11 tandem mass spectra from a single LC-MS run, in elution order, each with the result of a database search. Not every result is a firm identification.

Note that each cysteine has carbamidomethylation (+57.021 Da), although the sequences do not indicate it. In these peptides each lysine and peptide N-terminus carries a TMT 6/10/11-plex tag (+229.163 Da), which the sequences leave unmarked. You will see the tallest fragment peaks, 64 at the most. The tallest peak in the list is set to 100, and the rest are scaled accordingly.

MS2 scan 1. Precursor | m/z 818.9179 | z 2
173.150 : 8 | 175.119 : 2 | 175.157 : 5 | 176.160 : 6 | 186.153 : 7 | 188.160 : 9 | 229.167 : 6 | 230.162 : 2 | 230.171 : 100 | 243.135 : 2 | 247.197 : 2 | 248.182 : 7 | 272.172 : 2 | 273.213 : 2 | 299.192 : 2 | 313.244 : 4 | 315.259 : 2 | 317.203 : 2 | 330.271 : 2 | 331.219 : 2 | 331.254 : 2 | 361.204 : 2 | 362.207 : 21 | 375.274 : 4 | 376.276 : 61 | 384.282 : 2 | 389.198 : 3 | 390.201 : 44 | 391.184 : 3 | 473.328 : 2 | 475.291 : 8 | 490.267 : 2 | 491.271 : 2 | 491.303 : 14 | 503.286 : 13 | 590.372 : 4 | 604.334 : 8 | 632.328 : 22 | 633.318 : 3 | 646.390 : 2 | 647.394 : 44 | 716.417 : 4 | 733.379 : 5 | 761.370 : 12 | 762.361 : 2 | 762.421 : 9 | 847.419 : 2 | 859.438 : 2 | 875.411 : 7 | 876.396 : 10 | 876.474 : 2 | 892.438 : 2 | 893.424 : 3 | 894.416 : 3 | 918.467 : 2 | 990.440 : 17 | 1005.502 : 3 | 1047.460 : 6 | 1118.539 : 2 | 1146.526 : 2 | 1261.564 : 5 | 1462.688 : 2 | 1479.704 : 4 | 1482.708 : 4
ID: CLEENN(+0.98)GVDK
Chance of being right: 0.90
Alternative assignments: CIEENN(+0.98)GVDK (confidence 0.05)
Share of listed intensity explained: 75%
Assigned peaks (first sequence):
  230.171 intact tag
  243.135 int. LE
  362.207 a1
  376.276 y1
  390.201 b1
  475.291 a2
  491.303 y2
  503.286 b2
  590.372 y3
  604.334 a3
  632.328 b3
  647.394 y4
  733.379 a4
  761.370 b4
  762.421 y5
  847.419 a5
  859.438 y6-NH3
  875.411 b5
  990.440 b6
  1005.502 y7
  1047.460 b7
  1118.539 a8
  1146.526 b8
  1261.564 b9

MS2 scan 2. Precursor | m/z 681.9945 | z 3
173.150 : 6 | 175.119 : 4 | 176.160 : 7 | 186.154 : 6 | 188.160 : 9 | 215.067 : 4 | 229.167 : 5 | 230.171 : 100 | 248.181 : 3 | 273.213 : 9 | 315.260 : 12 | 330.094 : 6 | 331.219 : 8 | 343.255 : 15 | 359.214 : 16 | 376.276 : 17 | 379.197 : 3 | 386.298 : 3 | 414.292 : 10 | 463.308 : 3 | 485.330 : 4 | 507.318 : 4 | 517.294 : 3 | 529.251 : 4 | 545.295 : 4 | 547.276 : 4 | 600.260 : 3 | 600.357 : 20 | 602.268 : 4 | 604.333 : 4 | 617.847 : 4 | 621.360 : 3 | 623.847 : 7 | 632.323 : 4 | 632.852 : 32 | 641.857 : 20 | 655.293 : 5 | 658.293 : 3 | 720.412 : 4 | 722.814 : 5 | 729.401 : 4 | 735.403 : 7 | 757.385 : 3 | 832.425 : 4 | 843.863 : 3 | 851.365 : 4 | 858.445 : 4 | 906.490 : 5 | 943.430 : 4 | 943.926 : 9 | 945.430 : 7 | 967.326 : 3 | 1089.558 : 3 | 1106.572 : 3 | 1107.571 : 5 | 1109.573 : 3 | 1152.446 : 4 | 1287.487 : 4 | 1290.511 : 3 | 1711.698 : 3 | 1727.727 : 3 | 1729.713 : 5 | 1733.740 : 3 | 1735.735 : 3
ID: LAADEEENADNNMK and a sodium ion in place of a proton (+21.982 Da), position not fixed by the fragments
Chance of being right: 0.90
Assigned peaks:
  230.171 intact tag
  315.260 a1
  343.255 b1
  376.276 y1
  386.298 a2
  414.292 b2
  485.330 b3
  507.318 y2
  529.251 y7²⁺
  600.357 b4
  604.333 y3-NH3
  621.360 y3
  658.293 y9²⁺
  722.814 y10²⁺
  729.401 b5
  735.403 y4
  851.365 y13²⁺
  858.445 b6

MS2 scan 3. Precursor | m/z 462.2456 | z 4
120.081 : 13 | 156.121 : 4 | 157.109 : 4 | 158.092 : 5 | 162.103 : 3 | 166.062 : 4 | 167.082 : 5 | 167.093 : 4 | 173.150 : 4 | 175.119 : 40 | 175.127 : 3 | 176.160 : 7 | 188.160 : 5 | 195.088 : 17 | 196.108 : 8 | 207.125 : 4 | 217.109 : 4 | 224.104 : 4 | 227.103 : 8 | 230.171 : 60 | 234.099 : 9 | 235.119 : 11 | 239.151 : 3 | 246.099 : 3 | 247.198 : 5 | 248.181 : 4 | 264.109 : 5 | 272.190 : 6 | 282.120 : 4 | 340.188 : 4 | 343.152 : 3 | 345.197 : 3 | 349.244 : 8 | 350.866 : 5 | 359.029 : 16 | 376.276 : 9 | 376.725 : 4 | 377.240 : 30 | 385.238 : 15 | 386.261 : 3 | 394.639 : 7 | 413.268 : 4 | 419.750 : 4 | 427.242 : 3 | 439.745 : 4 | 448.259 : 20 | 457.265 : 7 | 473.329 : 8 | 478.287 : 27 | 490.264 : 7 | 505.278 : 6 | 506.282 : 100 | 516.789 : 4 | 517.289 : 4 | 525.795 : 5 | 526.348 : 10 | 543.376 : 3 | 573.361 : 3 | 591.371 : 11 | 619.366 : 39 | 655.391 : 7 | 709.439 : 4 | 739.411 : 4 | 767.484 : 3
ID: FELPHGS(+79.97)PQ(+0.98)LVRR
Chance of being right: 0.90
Share of listed intensity explained: 72%
Assigned peaks:
  120.081 immonium F
  157.109 y1-H2O
  158.092 y1-NH3
  167.093 int. HG-CO
  175.119 y1
  195.088 int. HG
  207.125 int. PH-CO
  227.103 int. PQ(+0.98)
  230.171 intact tag
  235.119 int. PH
  272.190 y4²⁺
  340.188 int. ELP
  349.244 a1
  376.725 y6-NH3²⁺
  377.240 b1
  385.238 y6²⁺
  419.750 y7-H3PO4²⁺
  427.242 b5²⁺
  448.259 y8-H3PO4²⁺
  478.287 a2
  490.264 b7-H3PO4²⁺
  506.282 b2
  516.789 y9-H3PO4²⁺
  517.289 y9-H3PO4²⁺ M+1
  526.348 y4-NH3
  543.376 y4
  591.371 a3
  619.366 b3
  655.391 y5-NH3

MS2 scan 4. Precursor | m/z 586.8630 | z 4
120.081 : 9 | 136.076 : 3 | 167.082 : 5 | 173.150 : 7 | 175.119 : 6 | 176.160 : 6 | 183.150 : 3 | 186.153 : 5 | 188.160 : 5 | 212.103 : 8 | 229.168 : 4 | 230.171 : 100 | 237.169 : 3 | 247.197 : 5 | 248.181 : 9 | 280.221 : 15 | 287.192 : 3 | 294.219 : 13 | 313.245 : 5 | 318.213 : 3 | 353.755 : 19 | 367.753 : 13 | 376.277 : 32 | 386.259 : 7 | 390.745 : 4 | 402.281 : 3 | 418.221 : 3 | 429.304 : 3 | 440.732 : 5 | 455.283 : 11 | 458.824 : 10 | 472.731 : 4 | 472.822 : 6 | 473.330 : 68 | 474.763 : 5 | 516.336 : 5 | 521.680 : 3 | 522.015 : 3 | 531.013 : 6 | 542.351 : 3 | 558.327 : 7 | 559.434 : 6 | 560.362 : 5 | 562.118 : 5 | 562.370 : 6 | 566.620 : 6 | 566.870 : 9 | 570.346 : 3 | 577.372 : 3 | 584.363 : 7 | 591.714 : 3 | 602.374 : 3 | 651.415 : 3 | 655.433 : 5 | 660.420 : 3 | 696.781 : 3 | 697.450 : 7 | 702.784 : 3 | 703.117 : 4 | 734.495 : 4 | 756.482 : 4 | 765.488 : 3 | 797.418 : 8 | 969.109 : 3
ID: KFPISTTKIS(+79.97)PK selected as M+1
Chance of being right: 0.55
Alternative assignments: KFPISTT(+79.97)KISPK selected as M+1 (confidence 0.20); KFPIST(+79.97)TKISPK selected as M+1 (confidence 0.15)
Assigned peaks (first sequence):
  120.081 immonium F
  230.171 intact tag
  237.169 y2²⁺
  294.219 b1²⁺
  367.753 b2²⁺
  376.277 y1
  472.822 b4²⁺
  473.330 y2
  516.336 b5²⁺
  531.013 b8³⁺
  542.351 y3-H3PO4
  559.434 a1
  560.362 int. TTK
  562.118 prec-H3PO4⁴⁺
  562.370 prec-H3PO4⁴⁺ M+1
  651.415 y8-H3PO4²⁺
  655.433 y4-H3PO4
  734.495 b2
  756.482 y10-H3PO4²⁺

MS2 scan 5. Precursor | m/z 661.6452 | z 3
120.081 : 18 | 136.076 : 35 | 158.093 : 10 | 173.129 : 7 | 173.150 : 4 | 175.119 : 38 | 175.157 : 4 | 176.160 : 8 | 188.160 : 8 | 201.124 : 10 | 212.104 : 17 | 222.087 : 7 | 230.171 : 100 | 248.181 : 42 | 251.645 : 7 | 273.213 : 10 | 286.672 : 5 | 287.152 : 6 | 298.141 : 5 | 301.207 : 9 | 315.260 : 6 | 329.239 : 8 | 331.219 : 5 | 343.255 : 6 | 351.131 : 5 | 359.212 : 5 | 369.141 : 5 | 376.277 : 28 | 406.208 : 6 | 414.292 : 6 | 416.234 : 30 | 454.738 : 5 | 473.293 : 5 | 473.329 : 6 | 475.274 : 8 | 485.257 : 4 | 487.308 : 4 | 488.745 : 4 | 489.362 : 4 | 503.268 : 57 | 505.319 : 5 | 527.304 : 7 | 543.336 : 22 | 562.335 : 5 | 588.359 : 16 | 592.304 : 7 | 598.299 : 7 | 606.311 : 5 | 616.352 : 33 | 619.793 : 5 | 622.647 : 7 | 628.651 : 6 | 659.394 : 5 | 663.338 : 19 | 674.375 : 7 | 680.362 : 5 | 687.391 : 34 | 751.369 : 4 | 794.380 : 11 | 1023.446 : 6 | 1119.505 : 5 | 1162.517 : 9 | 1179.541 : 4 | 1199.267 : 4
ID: ADSLASS(+79.97)TEMAMFRR selected as M+1
Chance of being right: 0.40
Alternative assignments: ADSLAS(+79.97)STEMAMFRR selected as M+1 (confidence 0.35); ADSLASST(+79.97)EMAMFRR selected as M+1 (confidence 0.20)
Assigned peaks (first sequence):
  120.081 immonium F
  158.093 y1-NH3
  175.119 y1
  230.171 intact tag
  273.213 a1
  301.207 b1
  331.219 y2
  406.208 y6²⁺
  416.234 b2
  475.274 a3
  485.257 b3-H2O
  503.268 b3
  588.359 a4
  592.304 y4-NH3
  616.352 b4
  628.651 prec-H3PO4³⁺
  659.394 a5
  663.338 y5-NH3
  680.362 y5
  687.391 b5
  794.380 y6-NH3

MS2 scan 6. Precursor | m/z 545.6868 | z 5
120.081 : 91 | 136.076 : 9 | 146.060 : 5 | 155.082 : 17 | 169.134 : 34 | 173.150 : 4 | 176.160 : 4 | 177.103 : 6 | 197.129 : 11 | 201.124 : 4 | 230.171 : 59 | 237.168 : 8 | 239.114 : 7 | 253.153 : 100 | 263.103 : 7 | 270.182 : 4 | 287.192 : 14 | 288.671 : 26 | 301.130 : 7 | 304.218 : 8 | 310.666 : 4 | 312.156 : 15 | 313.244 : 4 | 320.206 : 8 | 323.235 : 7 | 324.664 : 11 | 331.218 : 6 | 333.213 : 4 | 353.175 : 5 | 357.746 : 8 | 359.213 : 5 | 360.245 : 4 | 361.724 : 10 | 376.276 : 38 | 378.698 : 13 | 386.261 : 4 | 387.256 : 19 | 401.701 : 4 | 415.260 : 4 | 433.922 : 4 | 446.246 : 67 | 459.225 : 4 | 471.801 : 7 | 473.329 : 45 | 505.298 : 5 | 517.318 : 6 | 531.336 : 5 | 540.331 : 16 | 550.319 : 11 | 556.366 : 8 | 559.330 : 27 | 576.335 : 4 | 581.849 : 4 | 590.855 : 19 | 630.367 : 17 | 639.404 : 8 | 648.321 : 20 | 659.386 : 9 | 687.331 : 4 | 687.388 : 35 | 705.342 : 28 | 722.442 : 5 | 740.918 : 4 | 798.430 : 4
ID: TDLAGFPVDYHTHLDS(+79.97)LRK selected as M+1
Chance of being right: 0.60
Alternative assignments: anything else (confidence 0.40)
Assigned peaks:
  120.081 immonium F
  136.076 immonium Y
  230.171 intact tag
  312.156 int. PVD
  323.235 y3²⁺
  331.218 b1
  357.746 y4-H3PO4²⁺
  376.276 y1
  415.260 y5-H3PO4²⁺
  446.246 b2
  459.225 int. FPVD
  471.801 y6-H3PO4²⁺
  531.336 a3
  540.331 y7-H3PO4²⁺
  559.330 b3
  590.855 y8-H3PO4²⁺
  630.367 b4
  659.386 y9-H3PO4²⁺
  687.388 b5
  740.918 y10-H3PO4²⁺
  798.430 y11-H3PO4²⁺

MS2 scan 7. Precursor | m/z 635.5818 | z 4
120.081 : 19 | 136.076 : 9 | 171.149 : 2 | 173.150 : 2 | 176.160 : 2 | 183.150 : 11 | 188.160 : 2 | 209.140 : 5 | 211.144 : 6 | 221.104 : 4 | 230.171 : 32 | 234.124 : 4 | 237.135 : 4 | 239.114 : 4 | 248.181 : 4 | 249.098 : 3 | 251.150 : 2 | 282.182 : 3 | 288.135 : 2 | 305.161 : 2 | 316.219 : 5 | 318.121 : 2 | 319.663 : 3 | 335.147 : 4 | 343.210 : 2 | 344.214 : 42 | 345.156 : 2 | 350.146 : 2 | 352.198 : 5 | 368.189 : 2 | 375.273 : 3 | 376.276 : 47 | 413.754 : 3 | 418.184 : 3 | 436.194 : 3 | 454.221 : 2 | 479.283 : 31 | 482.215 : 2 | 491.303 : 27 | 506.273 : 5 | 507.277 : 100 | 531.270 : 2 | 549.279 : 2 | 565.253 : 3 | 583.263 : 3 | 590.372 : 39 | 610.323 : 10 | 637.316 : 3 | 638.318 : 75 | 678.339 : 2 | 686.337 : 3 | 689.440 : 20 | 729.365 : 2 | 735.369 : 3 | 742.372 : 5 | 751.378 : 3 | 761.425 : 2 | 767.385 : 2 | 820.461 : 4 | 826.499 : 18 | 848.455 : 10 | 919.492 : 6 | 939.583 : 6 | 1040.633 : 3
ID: NYMPLAFS(+79.97)QHTIHVVDK selected as M+1
Chance of being right: 0.98
Share of listed intensity explained: 86%
Assigned peaks:
  120.081 immonium F
  136.076 immonium Y
  183.150 int. PL-CO
  209.140 int. HV-CO
  211.144 int. PL
  221.104 int. HT-H2O
  230.171 intact tag
  237.135 int. HV
  239.114 int. HT
  251.150 int. IH
  282.182 int. PLA
  316.219 a1
  344.214 b1
  352.198 int. HTI
  376.276 y1
  413.754 y5²⁺
  479.283 a2
  491.303 y2
  507.277 b2
  590.372 y3
  610.323 a3
  638.318 b3
  689.440 y4
  735.369 b4
  751.378 b11-H3PO4²⁺
  761.425 y11-H3PO4²⁺
  820.461 a5
  826.499 y5
  848.455 b5
  919.492 b6
  939.583 y6
  1040.633 y7

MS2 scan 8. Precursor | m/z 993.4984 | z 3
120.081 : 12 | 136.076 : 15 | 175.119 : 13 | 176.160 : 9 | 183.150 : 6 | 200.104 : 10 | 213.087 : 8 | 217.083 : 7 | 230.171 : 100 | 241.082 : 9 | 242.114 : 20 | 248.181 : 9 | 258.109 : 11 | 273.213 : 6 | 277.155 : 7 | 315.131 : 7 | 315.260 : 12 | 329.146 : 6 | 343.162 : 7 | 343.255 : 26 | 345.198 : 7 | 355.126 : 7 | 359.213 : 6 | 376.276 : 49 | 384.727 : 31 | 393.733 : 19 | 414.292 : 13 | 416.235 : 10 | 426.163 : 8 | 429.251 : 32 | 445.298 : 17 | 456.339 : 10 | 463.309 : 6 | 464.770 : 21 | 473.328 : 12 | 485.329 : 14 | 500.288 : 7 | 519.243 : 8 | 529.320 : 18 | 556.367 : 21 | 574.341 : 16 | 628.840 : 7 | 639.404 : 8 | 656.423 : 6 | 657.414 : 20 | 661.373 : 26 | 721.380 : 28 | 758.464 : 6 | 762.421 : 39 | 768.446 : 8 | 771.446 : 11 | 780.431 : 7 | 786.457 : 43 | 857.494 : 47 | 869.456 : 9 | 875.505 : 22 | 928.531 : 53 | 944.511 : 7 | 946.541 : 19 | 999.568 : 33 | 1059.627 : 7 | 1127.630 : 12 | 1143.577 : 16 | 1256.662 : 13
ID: IAAATEAAAQENASEYLAITSES(+79.97)K selected as M+1
Chance of being right: 0.55
Alternative assignments: IAAATEAAAQENASEYLAITS(+79.97)ESK selected as M+1 (confidence 0.40)
Assigned peaks (first sequence):
  136.076 immonium Y
  200.104 int. AQ
  217.083 int. SE
  230.171 intact tag
  258.109 int. QE
  277.155 int. YL
  315.131 int. ENA
  315.260 a1
  329.146 int. AQE
  343.162 int. EAAA
  343.255 b1
  376.276 y1
  414.292 b2
  445.298 y2-H3PO4
  485.329 b3
  556.367 b4
  574.341 y3-H3PO4
  639.404 b5-H2O
  657.414 b5
  661.373 y4-H3PO4
  758.464 a6
  762.421 y5-H3PO4
  768.446 b6-H2O
  786.457 b6
  857.494 b7
  875.505 y6-H3PO4
  928.531 b8
  946.541 y7-H3PO4
  999.568 b9
  1059.627 y8-H3PO4
  1127.630 b10
  1256.662 b11

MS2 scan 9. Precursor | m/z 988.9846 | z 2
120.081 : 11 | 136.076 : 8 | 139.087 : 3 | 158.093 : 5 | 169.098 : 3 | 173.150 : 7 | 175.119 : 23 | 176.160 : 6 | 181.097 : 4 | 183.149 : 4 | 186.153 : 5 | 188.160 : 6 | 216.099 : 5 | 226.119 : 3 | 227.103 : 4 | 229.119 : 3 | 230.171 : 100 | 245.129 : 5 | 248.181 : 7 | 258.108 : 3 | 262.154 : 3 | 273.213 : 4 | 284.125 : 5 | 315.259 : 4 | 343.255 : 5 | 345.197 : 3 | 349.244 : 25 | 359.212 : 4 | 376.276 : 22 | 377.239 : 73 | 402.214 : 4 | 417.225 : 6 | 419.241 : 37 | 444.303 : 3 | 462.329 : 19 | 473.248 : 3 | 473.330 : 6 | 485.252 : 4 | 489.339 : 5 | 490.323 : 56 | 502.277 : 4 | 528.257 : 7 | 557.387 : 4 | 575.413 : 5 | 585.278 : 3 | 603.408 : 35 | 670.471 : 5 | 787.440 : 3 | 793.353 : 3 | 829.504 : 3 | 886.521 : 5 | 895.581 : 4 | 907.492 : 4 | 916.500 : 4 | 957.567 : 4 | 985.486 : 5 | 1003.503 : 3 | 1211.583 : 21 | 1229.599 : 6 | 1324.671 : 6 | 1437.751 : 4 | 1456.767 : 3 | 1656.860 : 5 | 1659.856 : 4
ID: FILPEGASQGM(+15.99)T(+79.97)PFR selected as M+1
Chance of being right: 0.75
Alternative assignments: FILPEGAS(+79.97)QGM(+15.99)TPFR selected as M+1 (confidence 0.10); anything else (confidence 0.15)
Assigned peaks (first sequence):
  120.081 immonium F
  158.093 y1-NH3
  175.119 y1
  216.099 int. SQ
  227.103 int. PE
  230.171 intact tag
  245.129 int. PF
  258.108 int. EGA
  284.125 int. PEG
  349.244 a1
  377.239 b1
  402.214 y3-NH3
  419.241 y3
  462.329 a2
  490.323 b2
  502.277 y4-H3PO4
  575.413 a3
  603.408 b3
  829.504 b5
  886.521 b6
  957.567 b7

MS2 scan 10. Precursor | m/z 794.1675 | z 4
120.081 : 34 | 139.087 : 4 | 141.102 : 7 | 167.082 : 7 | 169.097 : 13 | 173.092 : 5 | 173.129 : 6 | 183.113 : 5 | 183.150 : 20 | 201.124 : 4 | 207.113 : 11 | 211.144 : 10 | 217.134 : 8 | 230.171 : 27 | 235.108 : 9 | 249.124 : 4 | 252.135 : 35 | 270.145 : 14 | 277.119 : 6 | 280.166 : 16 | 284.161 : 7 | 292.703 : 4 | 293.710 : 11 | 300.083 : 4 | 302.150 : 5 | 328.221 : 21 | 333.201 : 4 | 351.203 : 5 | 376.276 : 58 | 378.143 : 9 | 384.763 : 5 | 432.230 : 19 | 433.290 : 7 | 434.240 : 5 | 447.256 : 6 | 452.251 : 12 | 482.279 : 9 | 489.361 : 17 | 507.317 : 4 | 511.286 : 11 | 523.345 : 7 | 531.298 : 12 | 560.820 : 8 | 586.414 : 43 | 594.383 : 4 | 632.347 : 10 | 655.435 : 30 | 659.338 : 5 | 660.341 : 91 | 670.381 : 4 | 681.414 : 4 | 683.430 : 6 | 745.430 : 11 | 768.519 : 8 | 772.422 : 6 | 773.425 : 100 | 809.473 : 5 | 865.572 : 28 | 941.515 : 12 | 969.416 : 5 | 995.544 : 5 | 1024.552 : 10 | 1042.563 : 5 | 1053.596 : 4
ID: AQVHLDQVITS(+79.97)PFNTAFPLDYMK
Chance of being right: 0.45
Alternative assignments: AQVHLDQVIT(+79.97)SPFNTAFPLDYMK (confidence 0.10); AQVHLDQVITSPFNT(+79.97)AFPLDYMK (confidence 0.05); anything else (confidence 0.40)
Assigned peaks (first sequence):
  120.081 immonium F
  230.171 intact tag
  333.201 b4²⁺
  376.276 y1
  447.256 b6²⁺
  507.317 y2
  511.286 b7²⁺
  560.820 b8²⁺
  670.381 y3
  995.544 y6

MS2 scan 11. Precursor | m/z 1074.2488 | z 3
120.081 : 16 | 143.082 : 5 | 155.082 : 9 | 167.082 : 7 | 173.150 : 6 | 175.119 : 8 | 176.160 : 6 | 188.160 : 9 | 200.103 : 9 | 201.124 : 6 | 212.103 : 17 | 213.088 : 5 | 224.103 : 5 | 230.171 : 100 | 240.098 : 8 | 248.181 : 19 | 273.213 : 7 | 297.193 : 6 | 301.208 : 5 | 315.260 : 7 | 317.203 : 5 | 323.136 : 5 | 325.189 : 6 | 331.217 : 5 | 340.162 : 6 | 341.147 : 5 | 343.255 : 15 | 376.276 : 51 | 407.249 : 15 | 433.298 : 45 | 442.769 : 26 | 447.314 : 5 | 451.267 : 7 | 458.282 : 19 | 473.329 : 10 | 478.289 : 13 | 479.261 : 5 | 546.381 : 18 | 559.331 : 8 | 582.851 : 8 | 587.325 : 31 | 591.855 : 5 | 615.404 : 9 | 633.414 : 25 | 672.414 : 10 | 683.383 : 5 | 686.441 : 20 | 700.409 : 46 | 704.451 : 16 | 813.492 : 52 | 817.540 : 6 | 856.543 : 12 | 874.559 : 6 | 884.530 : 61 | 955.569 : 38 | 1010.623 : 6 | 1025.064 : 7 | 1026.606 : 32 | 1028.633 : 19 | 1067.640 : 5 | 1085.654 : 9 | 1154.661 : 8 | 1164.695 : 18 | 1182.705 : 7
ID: LDEILAAAQQT(+79.97)ISASESPGPGGLASLGK selected as M+1
Chance of being right: 0.55
Alternative assignments: LDEILAAAQQTISASES(+79.97)PGPGGLASLGK selected as M+1 (confidence 0.20); LDEILAAAQQTIS(+79.97)ASESPGPGGLASLGK selected as M+1 (confidence 0.05); anything else (confidence 0.20)
Assigned peaks (first sequence):
  143.082 int. AA
  155.082 int. PG
  200.103 int. AQ
  201.124 int. IS
  212.103 int. GPG
  230.171 intact tag
  315.260 a1
  325.189 int. PGGL
  343.255 b1
  376.276 y1
  433.298 y2
  458.282 b2
  479.261 int. PGPGGL
  546.381 y3
  559.331 a3
  582.851 y11-H2O²⁺
  587.325 b3
  591.855 y11²⁺
  615.404 y4-H2O
  633.414 y4
  672.414 a4
  686.441 y5-H2O
  700.409 b4
  704.451 y5
  813.492 b5
  817.540 y6
  856.543 y7-H2O
  874.559 y7
  884.530 b6
  955.569 b7
  1010.623 y9-H2O
  1026.606 b8
  1028.633 y9
  1067.640 y10-H2O
  1085.654 y10
  1154.661 b9
  1164.695 y11-H2O
  1182.705 y11

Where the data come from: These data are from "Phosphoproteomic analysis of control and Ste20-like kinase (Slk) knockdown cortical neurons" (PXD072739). Taxon: Mus musculus. The study asks which phosphorylation sites in mouse cortical neurons depend on the kinase SLK. Cultured neurons were transduced with control or shRNA against Slk lentivirus (5 replicates each), TMT10plex-labelled, combined, phospho-enriched and fractionated, so each run holds all conditions mixed. Conditions of this sample: material: cultured cortical neurons; time: 14-15 days in vitro; medium: Basal Medium Eagle with B-27, FBS, glucose, L-glutamine; extract: phosphopeptide enrichment; mixed conditions: control vector (channels 126-128C) and Slk knockdown shRNA (channels 129N-131). enzyme=trypsin. The instrument was Q Exactive, and the fragmentation method was HCD.